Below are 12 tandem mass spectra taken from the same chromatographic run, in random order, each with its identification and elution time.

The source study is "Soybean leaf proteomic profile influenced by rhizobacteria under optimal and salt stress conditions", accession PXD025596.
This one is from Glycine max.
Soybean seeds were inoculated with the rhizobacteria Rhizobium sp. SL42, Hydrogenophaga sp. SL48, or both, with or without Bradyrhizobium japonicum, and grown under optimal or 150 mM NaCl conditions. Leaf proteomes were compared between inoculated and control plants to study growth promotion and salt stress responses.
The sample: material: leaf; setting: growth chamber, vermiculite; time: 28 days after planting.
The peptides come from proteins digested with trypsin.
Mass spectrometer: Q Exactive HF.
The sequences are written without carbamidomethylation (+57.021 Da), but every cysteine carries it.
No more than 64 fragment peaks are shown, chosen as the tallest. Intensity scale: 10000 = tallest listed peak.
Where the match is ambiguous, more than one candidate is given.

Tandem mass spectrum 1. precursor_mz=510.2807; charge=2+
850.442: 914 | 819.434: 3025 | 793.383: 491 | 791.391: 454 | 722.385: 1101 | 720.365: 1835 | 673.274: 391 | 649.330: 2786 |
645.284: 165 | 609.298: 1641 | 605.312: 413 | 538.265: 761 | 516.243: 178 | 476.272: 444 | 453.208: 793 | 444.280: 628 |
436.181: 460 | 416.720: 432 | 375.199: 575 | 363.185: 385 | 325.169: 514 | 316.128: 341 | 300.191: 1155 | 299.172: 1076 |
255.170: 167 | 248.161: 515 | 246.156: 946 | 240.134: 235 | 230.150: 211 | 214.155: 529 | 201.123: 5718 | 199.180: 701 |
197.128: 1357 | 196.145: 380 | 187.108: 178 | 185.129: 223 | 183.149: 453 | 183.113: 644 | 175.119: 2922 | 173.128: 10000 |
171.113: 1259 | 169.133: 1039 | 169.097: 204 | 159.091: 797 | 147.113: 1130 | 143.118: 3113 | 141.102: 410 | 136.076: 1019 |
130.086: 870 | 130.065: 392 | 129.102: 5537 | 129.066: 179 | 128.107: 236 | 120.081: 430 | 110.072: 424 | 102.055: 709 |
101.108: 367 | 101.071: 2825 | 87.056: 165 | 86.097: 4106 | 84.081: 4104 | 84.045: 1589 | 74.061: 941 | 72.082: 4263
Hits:
1. TVVAPVYDR [99%]
Fragment annotation: 175.119 y_1; 453.208 y_3; 649.330 y_5; 325.169 y_5(2+); 720.365 y_6; 819.434 y_7; 201.123 b_2; 300.191 b_3; 436.181 y_3-NH3; 183.113 b_2-H2O; 74.061 a_1; 173.128 a_2; 141.102 int. AP-CO; 169.097 int. AP; 169.133 int. PV-CO; 197.128 int. PV; 72.082 immonium V; 136.076 immonium Y
Likely also present: AVQIAYEAR, 2+, precursor 510.78. Ions: 171.113 b_2; 246.156 y_2; 299.172 b_3; 375.199 y_3; 538.265 y_4; 609.298 y_5; 722.385 y_6; 850.442 y_7
RT: 58.0 min

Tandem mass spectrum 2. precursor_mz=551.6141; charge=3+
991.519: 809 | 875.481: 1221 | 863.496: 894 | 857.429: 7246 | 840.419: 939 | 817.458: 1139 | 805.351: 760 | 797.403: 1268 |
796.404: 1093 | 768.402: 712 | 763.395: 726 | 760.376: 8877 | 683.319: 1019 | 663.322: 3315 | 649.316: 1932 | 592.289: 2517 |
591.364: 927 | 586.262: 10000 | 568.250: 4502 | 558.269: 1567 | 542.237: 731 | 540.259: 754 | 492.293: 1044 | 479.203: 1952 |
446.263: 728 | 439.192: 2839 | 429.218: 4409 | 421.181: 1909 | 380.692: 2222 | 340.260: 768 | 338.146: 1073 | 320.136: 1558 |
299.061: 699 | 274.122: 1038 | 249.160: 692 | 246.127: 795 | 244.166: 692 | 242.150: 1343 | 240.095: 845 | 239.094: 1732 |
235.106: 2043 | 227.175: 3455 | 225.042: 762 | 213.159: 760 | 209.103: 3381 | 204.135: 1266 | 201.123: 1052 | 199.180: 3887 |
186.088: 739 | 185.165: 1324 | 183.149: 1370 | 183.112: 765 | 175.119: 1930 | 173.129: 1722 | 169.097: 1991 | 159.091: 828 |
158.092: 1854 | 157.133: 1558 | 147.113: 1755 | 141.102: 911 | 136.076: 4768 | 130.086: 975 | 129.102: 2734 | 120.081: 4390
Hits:
1. HAETFPIPPAICSGR [99%]
Fragment annotation: 175.119 y_1; 479.203 y_4; 592.289 y_5; 663.322 y_6; 760.376 y_7; 380.692 y_7(2+); 857.429 y_8; 429.218 y_8(2+); 209.103 b_2; 338.146 b_3; 439.192 b_4; 586.262 b_5; 683.319 b_6; 796.404 b_7; 158.092 y_1-NH3; 320.136 b_3-H2O; 421.181 b_4-H2O; 568.250 b_5-H2O; 558.269 a_5; 768.402 a_7; 141.102 int. PA-CO; 169.097 int. PA; 246.127 int. IC-CO; 274.122 int. IC; 120.081 immonium F
RT: 89.5 min

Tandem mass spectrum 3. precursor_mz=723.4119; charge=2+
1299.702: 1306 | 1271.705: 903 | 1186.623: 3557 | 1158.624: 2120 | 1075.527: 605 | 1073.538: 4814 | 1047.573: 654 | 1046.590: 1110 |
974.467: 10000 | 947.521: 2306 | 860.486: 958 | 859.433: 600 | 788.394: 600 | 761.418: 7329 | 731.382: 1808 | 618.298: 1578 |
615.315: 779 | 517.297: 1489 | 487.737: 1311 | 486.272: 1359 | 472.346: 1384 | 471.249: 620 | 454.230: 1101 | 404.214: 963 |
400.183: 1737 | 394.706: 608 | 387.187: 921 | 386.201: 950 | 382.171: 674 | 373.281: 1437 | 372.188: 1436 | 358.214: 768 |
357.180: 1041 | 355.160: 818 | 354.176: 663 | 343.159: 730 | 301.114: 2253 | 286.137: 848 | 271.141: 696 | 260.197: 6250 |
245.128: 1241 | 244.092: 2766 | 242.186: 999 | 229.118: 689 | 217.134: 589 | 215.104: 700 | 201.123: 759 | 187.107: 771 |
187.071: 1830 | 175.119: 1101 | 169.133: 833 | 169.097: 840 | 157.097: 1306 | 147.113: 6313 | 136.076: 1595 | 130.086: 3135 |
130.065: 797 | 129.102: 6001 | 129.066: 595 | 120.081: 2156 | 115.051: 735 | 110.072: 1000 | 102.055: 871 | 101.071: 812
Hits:
1. RAEGGFLGADVILK [99%]
Fragment annotation: 147.113 y_1; 260.197 y_2; 373.281 y_3; 472.346 y_4; 618.298 b_6; 731.382 b_7; 394.706 b_8(2+); 859.433 b_9; 974.467 b_10; 487.737 b_10(2+); 1073.538 b_11; 1186.623 b_12; 1299.702 b_13; 129.102 y_1-H2O; 130.086 y_1-NH3; 242.186 y_2-H2O; 1271.705 y_13-H2O; 1158.624 a_12; 101.071 int. GA-CO; 115.051 int. GG; 129.066 int. GA; 187.071 int. EG; 187.107 int. DV-CO; 215.104 int. DV; 244.092 int. EGG; 286.137 int. ADV; 343.159 int. GADV; 102.055 immonium E; 120.081 immonium F
Likely also present: VGGGEVSVPFLQEK, 2+, precursor 723.39. Ions: 157.097 b_2; 271.141 b_4; 400.183 b_5; 404.214 y_3; 517.297 y_4; 761.418 y_6; 860.486 y_7; 947.521 y_8; 1046.590 y_9
RT: 99.4 min

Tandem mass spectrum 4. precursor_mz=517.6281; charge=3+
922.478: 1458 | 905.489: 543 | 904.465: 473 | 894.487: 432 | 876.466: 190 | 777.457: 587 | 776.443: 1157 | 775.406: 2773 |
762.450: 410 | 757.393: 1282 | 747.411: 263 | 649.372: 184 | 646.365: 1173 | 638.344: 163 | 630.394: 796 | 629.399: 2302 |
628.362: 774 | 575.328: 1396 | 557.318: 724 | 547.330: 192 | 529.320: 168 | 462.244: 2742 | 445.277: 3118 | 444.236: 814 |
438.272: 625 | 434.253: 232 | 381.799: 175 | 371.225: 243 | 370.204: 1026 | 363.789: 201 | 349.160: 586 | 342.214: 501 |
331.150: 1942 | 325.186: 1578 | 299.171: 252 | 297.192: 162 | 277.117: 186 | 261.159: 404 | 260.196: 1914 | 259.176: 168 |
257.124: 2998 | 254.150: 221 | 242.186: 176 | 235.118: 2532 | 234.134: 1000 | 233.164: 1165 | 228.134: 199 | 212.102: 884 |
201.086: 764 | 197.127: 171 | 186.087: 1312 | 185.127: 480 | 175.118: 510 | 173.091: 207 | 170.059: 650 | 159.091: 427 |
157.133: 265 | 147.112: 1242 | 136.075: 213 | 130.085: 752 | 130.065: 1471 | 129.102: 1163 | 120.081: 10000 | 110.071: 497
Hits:
1. HPNIIAEFIAGQLK [99%]
Fragment annotation: 147.112 y_1; 260.196 y_2; 445.277 y_4; 629.399 y_6; 235.118 b_2; 349.160 b_3; 462.244 b_4; 575.328 b_5; 646.365 b_6; 775.406 b_7; 922.478 b_8; 129.102 y_1-H2O; 130.085 y_1-NH3; 242.186 y_2-H2O; 371.225 y_3-NH3; 331.150 b_3-H2O; 444.236 b_4-H2O; 557.318 b_5-H2O; 757.393 b_7-H2O; 904.465 b_8-H2O; 547.330 a_5; 747.411 a_7; 157.133 int. IA-CO; 173.091 int. AE-CO; 185.127 int. IA; 186.087 int. GQ; 201.086 int. AE; 212.102 int. PN; 228.134 int. NI; 233.164 int. FI-CO; 257.124 int. AGQ; 261.159 int. FI; 277.117 int. EF; 299.171 int. GQL; 325.186 int. PNI; 370.204 int. IAGQ; 438.272 int. PNII; 638.344 int. PNIIAE; 110.071 immonium H; 120.081 immonium F
RT: 121.5 min

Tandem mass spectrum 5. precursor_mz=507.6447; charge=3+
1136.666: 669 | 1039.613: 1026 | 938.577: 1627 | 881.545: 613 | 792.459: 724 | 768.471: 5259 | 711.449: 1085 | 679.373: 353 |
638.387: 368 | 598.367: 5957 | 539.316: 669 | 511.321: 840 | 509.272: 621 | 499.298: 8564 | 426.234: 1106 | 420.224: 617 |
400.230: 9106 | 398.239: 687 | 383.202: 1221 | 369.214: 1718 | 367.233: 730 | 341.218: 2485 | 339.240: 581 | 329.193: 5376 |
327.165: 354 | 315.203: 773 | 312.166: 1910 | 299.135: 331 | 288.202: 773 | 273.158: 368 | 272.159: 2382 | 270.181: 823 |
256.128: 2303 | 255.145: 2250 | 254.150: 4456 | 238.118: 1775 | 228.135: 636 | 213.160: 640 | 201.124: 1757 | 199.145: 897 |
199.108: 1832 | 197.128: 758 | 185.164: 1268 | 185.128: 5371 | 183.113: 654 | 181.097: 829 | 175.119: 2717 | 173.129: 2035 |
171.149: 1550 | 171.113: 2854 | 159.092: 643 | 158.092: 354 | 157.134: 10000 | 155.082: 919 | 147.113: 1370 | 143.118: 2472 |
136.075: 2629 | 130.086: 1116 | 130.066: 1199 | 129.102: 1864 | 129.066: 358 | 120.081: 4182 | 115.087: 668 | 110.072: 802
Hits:
1. ALSLPTGIGIVVAGPR [99%]
Fragment annotation: 175.119 y_1; 329.193 y_3; 400.230 y_4; 499.298 y_5; 598.367 y_6; 711.449 y_7; 768.471 y_8; 938.577 y_10; 185.128 b_2; 272.159 b_3; 158.092 y_1-NH3; 255.145 y_2-NH3; 312.166 y_3-NH3; 383.202 y_4-NH3; 254.150 b_3-H2O; 367.233 b_4-H2O; 792.459 b_9-H2O; 157.134 a_2; 129.066 int. AG; 143.118 int. GI-CO; 155.082 int. GP; 171.113 int. GI; 171.149 int. VV-CO; 173.129 int. LS-CO; 181.097 int. PT-H2O; 183.113 int. LS-H2O; 185.164 int. IV-CO; 199.108 int. PT; 199.145 int. VV; 201.124 int. LS; 213.160 int. IV; 228.135 int. GIG; 238.118 int. PTG-H2O; 256.128 int. PTG; 270.181 int. GIV; 341.218 int. GIGI; 369.214 int. LPTG; 426.234 int. PTGIG; 539.316 int. PTGIGI
RT: 111.9 min

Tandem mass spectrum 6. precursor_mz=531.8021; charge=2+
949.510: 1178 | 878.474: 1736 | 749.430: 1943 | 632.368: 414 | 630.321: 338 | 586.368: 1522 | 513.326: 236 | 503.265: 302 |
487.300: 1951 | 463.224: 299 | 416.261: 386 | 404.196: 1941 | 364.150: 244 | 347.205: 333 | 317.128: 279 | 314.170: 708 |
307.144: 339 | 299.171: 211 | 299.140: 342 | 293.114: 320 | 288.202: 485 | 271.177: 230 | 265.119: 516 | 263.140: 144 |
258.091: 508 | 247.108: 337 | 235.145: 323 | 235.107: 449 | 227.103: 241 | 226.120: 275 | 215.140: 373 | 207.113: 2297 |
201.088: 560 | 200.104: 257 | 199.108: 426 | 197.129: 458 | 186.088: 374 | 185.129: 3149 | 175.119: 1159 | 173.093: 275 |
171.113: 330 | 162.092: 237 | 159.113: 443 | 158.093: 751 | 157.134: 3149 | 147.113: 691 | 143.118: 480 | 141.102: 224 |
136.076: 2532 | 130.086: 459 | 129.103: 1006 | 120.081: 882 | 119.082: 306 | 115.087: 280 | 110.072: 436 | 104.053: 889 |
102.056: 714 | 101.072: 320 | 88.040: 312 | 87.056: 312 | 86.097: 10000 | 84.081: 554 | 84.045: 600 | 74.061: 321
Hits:
1. IAEYVAQLR [99%]
Fragment annotation: 175.119 y_1; 288.202 y_2; 416.261 y_3; 487.300 y_4; 586.368 y_5; 749.430 y_6; 878.474 y_7; 949.510 y_8; 185.129 b_2; 314.170 b_3; 158.093 y_1-NH3; 271.177 y_2-NH3; 157.134 a_2; 143.118 int. VA-CO; 171.113 int. VA; 173.093 int. AE-CO; 200.104 int. AQ; 201.088 int. AE; 235.145 int. YV-CO; 263.140 int. YV; 265.119 int. EY-CO; 293.114 int. EY; 299.171 int. VAQ; 364.150 int. AEY; 84.045 immonium E-H2O; 86.097 immonium L/I; 101.072 immonium Q; 102.056 immonium E; 136.076 immonium Y
RT: 72.2 min

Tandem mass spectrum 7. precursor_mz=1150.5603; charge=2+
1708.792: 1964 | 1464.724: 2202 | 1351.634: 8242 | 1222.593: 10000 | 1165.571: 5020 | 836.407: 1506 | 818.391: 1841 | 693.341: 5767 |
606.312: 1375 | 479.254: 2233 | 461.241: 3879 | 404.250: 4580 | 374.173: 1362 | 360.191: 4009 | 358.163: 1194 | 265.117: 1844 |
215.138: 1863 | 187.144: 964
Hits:
1. LTYTLDEIEGPFEVSSDGTVK [99%]
Fragment annotation: 404.250 y_4; 606.312 y_6; 693.341 y_7; 1165.571 y_11; 1222.593 y_12; 1351.634 y_13; 1464.724 y_14; 1708.792 y_16; 215.138 b_2; 479.254 b_4; 836.407 b_7; 360.191 b_3-H2O; 461.241 b_4-H2O; 818.391 b_7-H2O; 187.144 a_2; 265.117 int. TY; 358.163 int. LDE; 374.173 int. PFE
RT: 114.4 min

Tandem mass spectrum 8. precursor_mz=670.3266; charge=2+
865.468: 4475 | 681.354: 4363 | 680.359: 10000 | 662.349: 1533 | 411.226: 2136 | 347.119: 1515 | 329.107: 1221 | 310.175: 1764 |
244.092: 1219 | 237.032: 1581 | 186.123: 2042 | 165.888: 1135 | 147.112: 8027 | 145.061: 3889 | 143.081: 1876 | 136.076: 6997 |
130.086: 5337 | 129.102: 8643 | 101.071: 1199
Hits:
1. GSSDQGKPATTYK [99%]
Fragment annotation: 147.112 y_1; 310.175 y_2; 411.226 y_3; 680.359 y_6; 865.468 y_8; 145.061 b_2; 347.119 b_4; 129.102 y_1-H2O; 130.086 y_1-NH3; 662.349 y_6-H2O; 329.107 b_4-H2O; 186.123 int. GK; 244.092 int. DQ; 101.071 immonium Q; 136.076 immonium Y
RT: 32.7 min

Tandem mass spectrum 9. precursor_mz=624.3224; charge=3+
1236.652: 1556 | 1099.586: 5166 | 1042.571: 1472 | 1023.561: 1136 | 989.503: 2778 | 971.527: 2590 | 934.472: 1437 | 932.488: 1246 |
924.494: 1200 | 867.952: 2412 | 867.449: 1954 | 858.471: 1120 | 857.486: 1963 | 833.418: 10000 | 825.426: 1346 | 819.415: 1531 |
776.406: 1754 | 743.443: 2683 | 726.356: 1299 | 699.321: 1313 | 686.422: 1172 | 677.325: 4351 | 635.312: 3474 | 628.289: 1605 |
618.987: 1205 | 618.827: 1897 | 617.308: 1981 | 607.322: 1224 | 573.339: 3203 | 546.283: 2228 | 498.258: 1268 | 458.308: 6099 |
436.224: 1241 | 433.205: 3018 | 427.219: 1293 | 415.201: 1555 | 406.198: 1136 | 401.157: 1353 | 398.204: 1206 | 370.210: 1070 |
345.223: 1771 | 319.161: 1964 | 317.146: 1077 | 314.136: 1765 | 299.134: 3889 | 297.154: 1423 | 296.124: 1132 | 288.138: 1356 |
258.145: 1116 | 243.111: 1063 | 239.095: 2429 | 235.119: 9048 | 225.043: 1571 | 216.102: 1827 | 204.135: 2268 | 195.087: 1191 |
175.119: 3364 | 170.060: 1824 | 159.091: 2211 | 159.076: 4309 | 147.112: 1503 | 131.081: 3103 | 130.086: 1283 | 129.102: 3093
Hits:
1. HPSELAHGANNGLDIAVR [99%]
Fragment annotation: 175.119 y_1; 345.223 y_3; 458.308 y_4; 573.339 y_5; 686.422 y_6; 743.443 y_7; 857.486 y_8; 971.527 y_9; 1042.571 y_10; 1099.586 y_11; 1236.652 y_12; 618.827 y_12(2+); 546.283 y_16(3+); 867.449 y_17(2+); 235.119 b_2; 635.312 b_6; 415.201 b_8(2+); 617.308 b_6-H2O; 406.198 b_8-H2O(2+); 607.322 a_6; 243.111 int. GAN; 296.124 int. PSE-H2O; 314.136 int. PSE; 427.219 int. PSEL; 498.258 int. PSELA; 867.952 y_17(2+) iso1
RT: 69.5 min

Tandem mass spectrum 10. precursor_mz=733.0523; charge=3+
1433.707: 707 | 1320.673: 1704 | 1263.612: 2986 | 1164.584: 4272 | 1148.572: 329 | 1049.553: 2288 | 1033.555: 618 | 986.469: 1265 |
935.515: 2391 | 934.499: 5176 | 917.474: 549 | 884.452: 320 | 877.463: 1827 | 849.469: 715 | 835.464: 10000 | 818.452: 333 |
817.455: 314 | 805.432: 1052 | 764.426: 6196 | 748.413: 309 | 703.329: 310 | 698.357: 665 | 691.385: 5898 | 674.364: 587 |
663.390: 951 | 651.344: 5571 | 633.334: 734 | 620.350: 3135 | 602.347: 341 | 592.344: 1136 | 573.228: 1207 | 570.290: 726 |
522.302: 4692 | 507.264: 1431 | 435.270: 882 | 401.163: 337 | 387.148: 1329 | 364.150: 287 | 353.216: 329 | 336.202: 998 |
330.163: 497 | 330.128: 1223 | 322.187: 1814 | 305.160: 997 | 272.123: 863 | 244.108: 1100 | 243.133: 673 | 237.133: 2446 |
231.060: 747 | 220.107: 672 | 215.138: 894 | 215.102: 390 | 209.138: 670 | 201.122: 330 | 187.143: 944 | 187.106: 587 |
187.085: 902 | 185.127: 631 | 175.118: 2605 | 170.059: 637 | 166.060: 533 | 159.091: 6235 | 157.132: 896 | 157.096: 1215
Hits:
1. VHVGNLAWGVDDVALESLFR [99%]
Fragment annotation: 175.118 y_1; 322.187 y_2; 435.270 y_3; 522.302 y_4; 651.344 y_5; 764.426 y_6; 835.464 y_7; 1049.553 y_9; 1164.584 y_10; 1320.673 y_12; 237.133 b_2; 336.202 b_3; 507.264 b_5; 620.350 b_6; 691.385 b_7; 877.463 b_8; 1033.555 b_10; 1148.572 b_11; 1263.612 b_12; 1433.707 b_14; 305.160 y_2-NH3; 633.334 y_5-H2O; 817.455 y_7-H2O; 674.364 b_7-NH3; 209.138 a_2; 663.390 a_7; 849.469 a_8; 157.096 int. VG; 157.132 int. LA-CO; 185.127 int. LA; 187.106 int. VD-CO; 201.122 int. SL; 215.102 int. VD; 215.138 int. LE-CO; 231.060 int. DD; 243.133 int. LE; 244.108 int. WG; 272.123 int. GVD; 330.128 int. VDD; 330.163 int. LES; 387.148 int. GVDD; 401.163 int. DDVA; 159.091 immonium W
RT: 131.3 min

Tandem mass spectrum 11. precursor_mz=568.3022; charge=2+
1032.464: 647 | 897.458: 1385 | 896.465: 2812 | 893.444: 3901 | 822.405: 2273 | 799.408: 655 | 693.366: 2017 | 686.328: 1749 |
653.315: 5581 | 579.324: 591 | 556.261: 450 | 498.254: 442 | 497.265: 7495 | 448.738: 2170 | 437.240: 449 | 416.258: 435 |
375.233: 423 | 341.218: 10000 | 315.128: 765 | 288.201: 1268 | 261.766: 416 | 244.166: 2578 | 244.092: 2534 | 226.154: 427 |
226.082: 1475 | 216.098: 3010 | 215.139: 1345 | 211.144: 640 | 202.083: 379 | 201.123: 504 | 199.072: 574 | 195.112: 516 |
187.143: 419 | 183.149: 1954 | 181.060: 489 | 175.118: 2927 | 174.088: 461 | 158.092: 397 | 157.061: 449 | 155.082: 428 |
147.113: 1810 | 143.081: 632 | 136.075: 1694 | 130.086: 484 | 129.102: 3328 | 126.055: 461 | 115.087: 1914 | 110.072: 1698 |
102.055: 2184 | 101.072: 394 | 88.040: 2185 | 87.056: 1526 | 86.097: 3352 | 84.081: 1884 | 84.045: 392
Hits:
1. AAPPIESEPPK [99%]
Fragment annotation: 147.113 y_1; 244.166 y_2; 341.218 y_3; 686.328 y_6; 799.408 y_7; 896.465 y_8; 448.738 y_8(2+); 497.265 y_9(2+); 143.081 b_2; 129.102 y_1-H2O; 130.086 y_1-NH3; 226.154 y_2-H2O; 115.087 a_2; 437.240 int. PPIE; 556.261 int. PIESE; 653.315 int. PPIESE; 84.045 immonium E-H2O; 84.081 immonium K-NH3; 86.097 immonium L/I; 102.055 immonium E
Likely also present: NEAENYQIR, 2+, precursor 568.77. Ions: 175.118 y_1; 244.092 b_2; 288.201 y_2; 315.128 b_3; 416.258 y_3; 579.324 y_4; 693.366 y_5; 822.405 y_6; 893.444 y_7
RT: 50.3 min

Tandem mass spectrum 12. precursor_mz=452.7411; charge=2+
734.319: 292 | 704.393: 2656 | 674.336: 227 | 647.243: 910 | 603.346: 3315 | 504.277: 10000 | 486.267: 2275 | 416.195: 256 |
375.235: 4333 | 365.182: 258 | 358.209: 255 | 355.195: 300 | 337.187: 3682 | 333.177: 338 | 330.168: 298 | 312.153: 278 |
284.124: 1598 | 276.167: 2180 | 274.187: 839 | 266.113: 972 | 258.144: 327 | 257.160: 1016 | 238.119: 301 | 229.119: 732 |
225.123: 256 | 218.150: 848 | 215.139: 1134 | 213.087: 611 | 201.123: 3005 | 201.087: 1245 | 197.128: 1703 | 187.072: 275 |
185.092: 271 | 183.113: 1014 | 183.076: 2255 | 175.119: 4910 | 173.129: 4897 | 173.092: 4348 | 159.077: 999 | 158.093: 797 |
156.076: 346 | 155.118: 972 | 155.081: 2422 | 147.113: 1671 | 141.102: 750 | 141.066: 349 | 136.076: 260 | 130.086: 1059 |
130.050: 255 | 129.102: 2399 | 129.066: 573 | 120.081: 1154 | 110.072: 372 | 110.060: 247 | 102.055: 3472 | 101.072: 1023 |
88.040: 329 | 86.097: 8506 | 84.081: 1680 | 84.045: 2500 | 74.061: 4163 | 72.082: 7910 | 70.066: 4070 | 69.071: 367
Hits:
1. EATVETVR [99%]
Fragment annotation: 175.119 y_1; 274.187 y_2; 375.235 y_3; 504.277 y_4; 603.346 y_5; 704.393 y_6; 201.087 b_2; 158.093 y_1-NH3; 257.160 y_2-NH3; 358.209 y_3-NH3; 486.267 y_4-H2O; 183.076 b_2-H2O; 284.124 b_3-H2O; 102.055 a_1; 173.092 a_2; 173.129 int. TV-CO; 183.113 int. TV-H2O; 201.123 int. TV; 229.119 int. VE; 312.153 int. TVE-H2O; 330.168 int. TVE; 72.082 immonium V; 74.061 immonium T; 84.045 immonium E-H2O
RT: 38.8 min